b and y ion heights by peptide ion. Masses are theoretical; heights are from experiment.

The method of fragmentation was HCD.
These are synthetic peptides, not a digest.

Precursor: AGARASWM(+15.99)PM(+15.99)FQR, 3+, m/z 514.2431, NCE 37
{"mz": 129.07, "i": 7} <b2>
{"mz": 175.12, "i": 29} <y1>
{"mz": 303.18, "i": 10} <y2>
{"mz": 347.67, "i": 26} <y5++>
{"mz": 350.68, "i": 6} <b7++>
{"mz": 356.20, "i": 12} <b4>
{"mz": 424.20, "i": 4} <b8++>
{"mz": 427.24, "i": 10} <b5>
{"mz": 450.25, "i": 46} <y3>
{"mz": 514.27, "i": 45} <b6>
{"mz": 597.28, "i": 18} <y4>
{"mz": 694.33, "i": 70} <y5>
{"mz": 700.35, "i": 100} <b7>
{"mz": 847.39, "i": 15} <b8>

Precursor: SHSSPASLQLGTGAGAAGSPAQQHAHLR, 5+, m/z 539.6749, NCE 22
{"mz": 175.12, "i": 1} <y1>
{"mz": 225.10, "i": 2} <b2>
{"mz": 248.61, "i": 2} <b5++>
{"mz": 284.13, "i": 1} <b6++>
{"mz": 288.20, "i": 1} <y2>
{"mz": 312.13, "i": 1} <b3>
{"mz": 327.65, "i": 6} <b7++>
{"mz": 353.19, "i": 14} <y9+++>
{"mz": 381.21, "i": 1} <y6++>
{"mz": 382.20, "i": 7} <y10+++>
{"mz": 384.19, "i": 20} <b8++>
{"mz": 399.16, "i": 3} <b4>
{"mz": 401.21, "i": 3} <y11+++>
{"mz": 424.89, "i": 9} <y12+++>
{"mz": 445.24, "i": 2} <y7++>
{"mz": 448.22, "i": 21} <b9++>
{"mz": 448.57, "i": 3} <y13+++>
{"mz": 467.58, "i": 4} <y14+++>
{"mz": 480.76, "i": 2} <y8++>
{"mz": 491.26, "i": 2} <y15+++>
{"mz": 496.30, "i": 1} <y4>
{"mz": 504.76, "i": 20} <b10++>
{"mz": 510.26, "i": 7} <y16+++>
{"mz": 529.29, "i": 63} <y9++>
{"mz": 533.27, "i": 5} <b11++>
{"mz": 543.95, "i": 6} <y17+++>
{"mz": 562.95, "i": 20} <y18+++>
{"mz": 567.25, "i": 8} <b6>
{"mz": 572.80, "i": 16} <y10++>
{"mz": 583.79, "i": 3} <b12++>
{"mz": 600.65, "i": 23} <y19+++>
{"mz": 601.31, "i": 100} <y11++>
{"mz": 612.30, "i": 4} <b13++>
{"mz": 633.36, "i": 1} <y5>
{"mz": 636.83, "i": 53} <y12++>
{"mz": 643.33, "i": 9} <y20+++>
{"mz": 647.82, "i": 3} <b14++>
{"mz": 654.28, "i": 21} <b7>
{"mz": 672.35, "i": 10} <y13++>
{"mz": 676.33, "i": 13} <b15++>
{"mz": 700.86, "i": 24} <y14++>
{"mz": 711.85, "i": 6} <b16++>
{"mz": 736.38, "i": 3} <y15++>
{"mz": 747.37, "i": 1} <b17++>
{"mz": 764.89, "i": 7} <y16++>
{"mz": 767.37, "i": 8} <b8>
{"mz": 775.88, "i": 1} <b18++>
{"mz": 815.41, "i": 1} <y17++>
{"mz": 843.92, "i": 3} <y18++>
{"mz": 895.43, "i": 11} <b9>
{"mz": 900.47, "i": 1} <y19++>
{"mz": 1008.51, "i": 1} <b10>
{"mz": 1057.56, "i": 1} <y9>

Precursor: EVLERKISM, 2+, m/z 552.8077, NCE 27
{"mz": 150.06, "i": 17} <y1>
{"mz": 229.12, "i": 37} <b2>
{"mz": 237.09, "i": 69} <y2>
{"mz": 317.69, "i": 3} <y5++>
{"mz": 342.20, "i": 7} <b3>
{"mz": 350.17, "i": 6} <y3>
{"mz": 382.21, "i": 3} <y6++>
{"mz": 434.77, "i": 43} <b7++>
{"mz": 438.75, "i": 59} <y7++>
{"mz": 471.24, "i": 3} <b4>
{"mz": 478.28, "i": 48} <b8++>
{"mz": 488.29, "i": 35} <y8++>
{"mz": 627.35, "i": 5} <b5>
{"mz": 634.37, "i": 23} <y5>
{"mz": 755.44, "i": 39} <b6>
{"mz": 763.41, "i": 38} <y6>
{"mz": 868.53, "i": 45} <b7>
{"mz": 876.50, "i": 100} <y7>
{"mz": 955.56, "i": 8} <b8>
{"mz": 975.57, "i": 3} <y8>

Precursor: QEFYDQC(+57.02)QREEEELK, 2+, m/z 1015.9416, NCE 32
{"mz": 147.11, "i": 90} <y1>
{"mz": 258.11, "i": 100} <b2>
{"mz": 260.20, "i": 98} <y2>
{"mz": 389.24, "i": 27} <y3>
{"mz": 405.18, "i": 58} <b3>
{"mz": 518.28, "i": 40} <y4>
{"mz": 568.24, "i": 9} <b4>
{"mz": 647.32, "i": 11} <y5>
{"mz": 674.81, "i": 29} <y10++>
{"mz": 732.33, "i": 14} <y11++>
{"mz": 813.86, "i": 25} <y12++>
{"mz": 821.83, "i": 13} <b12++>
{"mz": 886.35, "i": 14} <b13++>
{"mz": 887.39, "i": 67} <y13++>
{"mz": 932.47, "i": 20} <y7>
{"mz": 942.89, "i": 17} <b14++>
{"mz": 951.91, "i": 19} <y14++>
{"mz": 1060.53, "i": 20} <y8>
{"mz": 1220.56, "i": 42} <y9>
{"mz": 1348.62, "i": 73} <y10>
{"mz": 1384.56, "i": 13} <b10>
{"mz": 1463.64, "i": 42} <y11>
{"mz": 1513.60, "i": 13} <b11>
{"mz": 1626.71, "i": 47} <y12>
{"mz": 1642.64, "i": 13} <b12>
{"mz": 1771.69, "i": 27} <b13>
{"mz": 1773.77, "i": 34} <y13>

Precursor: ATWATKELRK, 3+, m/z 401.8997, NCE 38
{"mz": 147.11, "i": 60} <y1>
{"mz": 173.09, "i": 26} <b2>
{"mz": 303.21, "i": 8} <y2>
{"mz": 337.22, "i": 14} <y5++>
{"mz": 387.75, "i": 26} <y6++>
{"mz": 416.30, "i": 50} <y3>
{"mz": 423.26, "i": 16} <y7++>
{"mz": 516.30, "i": 8} <y8++>
{"mz": 545.34, "i": 100} <y4>
{"mz": 673.44, "i": 49} <y5>
{"mz": 774.48, "i": 58} <y6>
{"mz": 845.52, "i": 63} <y7>

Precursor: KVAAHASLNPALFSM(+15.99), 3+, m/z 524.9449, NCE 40
{"mz": 166.05, "i": 100} <y1>
{"mz": 228.17, "i": 1} <b2>
{"mz": 253.09, "i": 95} <y2>
{"mz": 254.16, "i": 7} <b5++>
{"mz": 289.67, "i": 4} <b6++>
{"mz": 299.21, "i": 2} <b3>
{"mz": 333.19, "i": 6} <b7++>
{"mz": 370.24, "i": 3} <b4>
{"mz": 389.73, "i": 5} <b8++>
{"mz": 400.15, "i": 9} <y3>
{"mz": 446.75, "i": 64} <b9++>
{"mz": 495.28, "i": 41} <b10++>
{"mz": 507.30, "i": 7} <b5>
{"mz": 530.80, "i": 25} <b11++>
{"mz": 578.34, "i": 7} <b6>
{"mz": 587.34, "i": 2} <b12++>
{"mz": 778.46, "i": 8} <b8>
{"mz": 892.50, "i": 42} <b9>
{"mz": 1060.59, "i": 8} <b11>
{"mz": 1173.67, "i": 2} <b12>

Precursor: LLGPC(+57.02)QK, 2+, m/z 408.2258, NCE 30
{"mz": 147.11, "i": 37} <y1>
{"mz": 227.18, "i": 19} <b2>
{"mz": 275.17, "i": 6} <y2>
{"mz": 351.68, "i": 6} <y6++>
{"mz": 435.20, "i": 6} <y3>
{"mz": 532.25, "i": 15} <y4>
{"mz": 589.28, "i": 100} <y5>
{"mz": 702.36, "i": 23} <y6>

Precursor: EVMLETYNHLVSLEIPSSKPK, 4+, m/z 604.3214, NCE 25
{"mz": 147.11, "i": 4} <y1>
{"mz": 229.12, "i": 12} <b2>
{"mz": 244.17, "i": 3} <y2>
{"mz": 322.19, "i": 75} <y6++>
{"mz": 378.73, "i": 9} <y7++>
{"mz": 443.26, "i": 3} <y8++>
{"mz": 543.31, "i": 3} <y10++>
{"mz": 546.32, "i": 4} <y5>
{"mz": 571.32, "i": 4} <y15+++>
{"mz": 605.00, "i": 51} <y16+++>
{"mz": 643.38, "i": 100} <y6>
{"mz": 648.01, "i": 32} <y17+++>
{"mz": 685.71, "i": 21} <y18+++>
{"mz": 729.39, "i": 21} <y19+++>
{"mz": 907.00, "i": 4} <y16++>
{"mz": 971.52, "i": 8} <y17++>
{"mz": 1329.65, "i": 3} <b11>

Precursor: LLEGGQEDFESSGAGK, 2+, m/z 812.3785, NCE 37
{"mz": 147.11, "i": 18} <y1>
{"mz": 204.13, "i": 49} <y2>
{"mz": 227.18, "i": 77} <b2>
{"mz": 275.17, "i": 26} <y3>
{"mz": 332.19, "i": 64} <y4>
{"mz": 419.22, "i": 67} <y5>
{"mz": 506.26, "i": 100} <y6>
{"mz": 635.30, "i": 50} <y7>
{"mz": 782.37, "i": 43} <y8>
{"mz": 897.39, "i": 40} <y9>
{"mz": 1026.44, "i": 32} <y10>
{"mz": 1268.54, "i": 21} <y13>
{"mz": 1397.58, "i": 9} <y14>

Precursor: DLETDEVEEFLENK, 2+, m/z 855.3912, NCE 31
{"mz": 147.11, "i": 11} <y1>
{"mz": 229.12, "i": 100} <b2>
{"mz": 261.16, "i": 52} <y2>
{"mz": 358.16, "i": 41} <b3>
{"mz": 390.20, "i": 39} <y3>
{"mz": 459.21, "i": 12} <b4>
{"mz": 503.28, "i": 39} <y4>
{"mz": 574.24, "i": 16} <b5>
{"mz": 650.35, "i": 42} <y5>
{"mz": 703.28, "i": 20} <b6>
{"mz": 779.39, "i": 31} <y6>
{"mz": 802.35, "i": 4} <b7>
{"mz": 908.44, "i": 67} <y7>
{"mz": 931.39, "i": 2} <b8>
{"mz": 1007.50, "i": 42} <y8>
{"mz": 1060.43, "i": 3} <b9>
{"mz": 1136.55, "i": 25} <y9>
{"mz": 1207.50, "i": 1} <b10>
{"mz": 1251.57, "i": 35} <y10>
{"mz": 1352.62, "i": 52} <y11>
{"mz": 1481.66, "i": 15} <y12>

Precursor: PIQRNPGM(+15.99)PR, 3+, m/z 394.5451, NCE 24
{"mz": 175.12, "i": 1} <y1>
{"mz": 211.14, "i": 8} <b2>
{"mz": 248.16, "i": 3} <b4++>
{"mz": 272.17, "i": 3} <y2>
{"mz": 287.14, "i": 9} <y5++>
{"mz": 305.18, "i": 7} <b5++>
{"mz": 339.20, "i": 1} <b3>
{"mz": 353.70, "i": 1} <b6++>
{"mz": 382.21, "i": 2} <b7++>
{"mz": 419.21, "i": 2} <y3>
{"mz": 422.22, "i": 6} <y7++>
{"mz": 455.73, "i": 2} <b8++>
{"mz": 476.23, "i": 5} <y4>
{"mz": 486.25, "i": 100} <y8++>
{"mz": 495.30, "i": 1} <b4>
{"mz": 542.79, "i": 79} <y9++>
{"mz": 573.28, "i": 11} <y5>
{"mz": 609.35, "i": 8} <b5>
{"mz": 687.32, "i": 1} <y6>